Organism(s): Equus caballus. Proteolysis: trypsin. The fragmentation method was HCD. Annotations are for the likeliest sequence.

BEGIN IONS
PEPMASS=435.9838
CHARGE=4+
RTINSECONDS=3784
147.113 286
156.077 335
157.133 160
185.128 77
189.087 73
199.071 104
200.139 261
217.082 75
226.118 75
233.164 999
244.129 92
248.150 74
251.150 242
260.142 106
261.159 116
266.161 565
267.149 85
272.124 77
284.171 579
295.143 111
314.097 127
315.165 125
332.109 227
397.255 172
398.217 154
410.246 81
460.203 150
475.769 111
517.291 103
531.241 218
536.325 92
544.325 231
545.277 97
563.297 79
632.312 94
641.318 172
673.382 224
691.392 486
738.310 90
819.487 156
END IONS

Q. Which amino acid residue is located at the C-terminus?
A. Lysine, K.

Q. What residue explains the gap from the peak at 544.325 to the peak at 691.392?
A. A gap of 147.067 fits phenylalanine (F), residue mass 147.068.

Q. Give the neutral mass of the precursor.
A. That works out to 1739.906 Da: (m/z − 1.00728) × 4.

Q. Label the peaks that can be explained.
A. [(233.164, "a2"), (284.171, "y2"), (266.161, "y2-H2O"), (691.392, "y5"), (147.113, "y1"), (200.139, "int(AK)"), (251.150, "int(IH)"), (544.325, "y4"), (332.109, "int(DTD)"), (397.255, "y3"), (641.318, "y10^2+"), (157.133, "int(IA-CO)"), (819.487, "y6"), (398.217, "int(FIH)"), (460.203, "int(KDTD)"), (314.097, "int(DTD-H2O)"), (315.165, "int(AKD)"), (261.159, "b2"), (295.143, "int(FF)"), (475.769, "y7^2+"), (260.142, "int(MK)"), (199.071, "int(DT-H2O)"), (632.312, "y10-H2O^2+"), (244.129, "int(KD)"), (536.325, "int(KFFI)"), (267.149, "int(FF-CO)"), (410.246, "y6^2+"), (185.128, "int(IA)"), (217.082, "int(DT)"), (189.087, "int(DT-CO)")]

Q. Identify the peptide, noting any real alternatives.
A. FIAKDTDMKFFIHK
Confidence: 99%

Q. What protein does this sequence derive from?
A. Uterocalin (Q28388), residues 49 to 62 (shared; other genes: 4).

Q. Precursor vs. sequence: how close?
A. Compared with the calculated m/z (435.9840), the error amounts to -0.5 ppm.

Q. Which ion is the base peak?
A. The peak at m/z 233.164 comes from a2, that is, the first 2 residues (FI), charge 1+, minus CO.